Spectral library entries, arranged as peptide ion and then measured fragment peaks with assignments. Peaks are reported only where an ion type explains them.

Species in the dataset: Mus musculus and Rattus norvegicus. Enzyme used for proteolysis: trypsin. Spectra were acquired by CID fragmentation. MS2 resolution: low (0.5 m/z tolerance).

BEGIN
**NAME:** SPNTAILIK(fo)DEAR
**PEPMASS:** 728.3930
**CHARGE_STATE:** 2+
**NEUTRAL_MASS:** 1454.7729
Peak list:
375.18 (50) y3
382.21 (52) b4-H2O
400.28 (67) b4
453.21 (122) b5-H2O
471.25 (125) b5
490.27 (153) y4
566.35 (153) b6-H2O
584.36 (142) b6
646.31 (508) y5
679.48 (172) b7-H2O
684.96 (50) y12^2
697.49 (226) b7
759.52 (530) y6
792.61 (80) b8-H2O
810.44 (154) b8
872.52 (999) y7
966.65 (72) b9
985.64 (594) y8
1056.63 (247) y9
1157.72 (74) y10
END
Certainty: good, 90%